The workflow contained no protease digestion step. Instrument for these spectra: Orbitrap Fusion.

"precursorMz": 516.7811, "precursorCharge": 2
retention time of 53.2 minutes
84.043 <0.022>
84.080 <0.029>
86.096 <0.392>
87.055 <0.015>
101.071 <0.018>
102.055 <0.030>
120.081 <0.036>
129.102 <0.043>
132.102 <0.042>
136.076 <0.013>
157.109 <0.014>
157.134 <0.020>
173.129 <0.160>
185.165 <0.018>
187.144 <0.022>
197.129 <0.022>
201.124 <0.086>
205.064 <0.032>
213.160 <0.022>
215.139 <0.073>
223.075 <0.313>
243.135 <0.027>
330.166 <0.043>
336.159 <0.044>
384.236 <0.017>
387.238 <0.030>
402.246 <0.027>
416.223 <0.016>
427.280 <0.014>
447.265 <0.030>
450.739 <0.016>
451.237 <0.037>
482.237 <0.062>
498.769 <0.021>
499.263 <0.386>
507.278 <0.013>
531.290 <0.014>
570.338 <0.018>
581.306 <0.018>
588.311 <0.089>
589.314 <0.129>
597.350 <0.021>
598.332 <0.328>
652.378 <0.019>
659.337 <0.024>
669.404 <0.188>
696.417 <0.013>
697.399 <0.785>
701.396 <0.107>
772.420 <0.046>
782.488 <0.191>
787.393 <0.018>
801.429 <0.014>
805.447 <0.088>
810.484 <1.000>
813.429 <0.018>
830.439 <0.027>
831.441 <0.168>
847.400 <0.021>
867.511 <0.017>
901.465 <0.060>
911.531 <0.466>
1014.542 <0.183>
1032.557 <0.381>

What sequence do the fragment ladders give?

Converting the precursor at m/z 516.7811 (2+) to neutral mass gives 1031.548 Da.

b-ion ladder, read starting at the N-terminus, from a single proton (1.007):
b? 384.236: +383.229 = an unassigned stretch
b? 499.263: +115.027 = D
b? 598.332: +99.069 = V
b? 697.399: +99.067 = V
b? 810.484: +113.085 = L/I
b? 911.531: +101.047 = T
Last b -> MH+ - H2O (whole peptide): 103.01 = C

Partial sequence: <383.229>DVVLTC. Each L may be isoleucine.

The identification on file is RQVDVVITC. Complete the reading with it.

The gap of 383.229 is RQV, calculated 383.228.
Its calculated mass is 1031.543 Da, and the precursor gives 1031.548.

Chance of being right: 0.99
Ions assigned:
- 223.075: y_2
- 336.159: y_3
- 384.236: b_3
- 499.263: b_4
- 598.332: b_5
- 697.399: b_6
- 810.484: b_7
- 911.531: b_8
- 205.064: y_2-H2O
- 482.237: b_4-NH3
- 581.306: b_5-NH3
- 447.265: b_8-H2O 2+
- 570.338: a_5
- 669.404: a_6
- 782.488: a_7
- 1032.557: parent
- 185.165: internal-VI-CO
- 187.144: internal-IT-CO
- 197.129: internal-IT-H2O
- 213.160: internal-VI
- 215.139: internal-IT
- 84.043: immonium Q-NH3
- 86.096: immonium L/I
- 101.071: immonium Q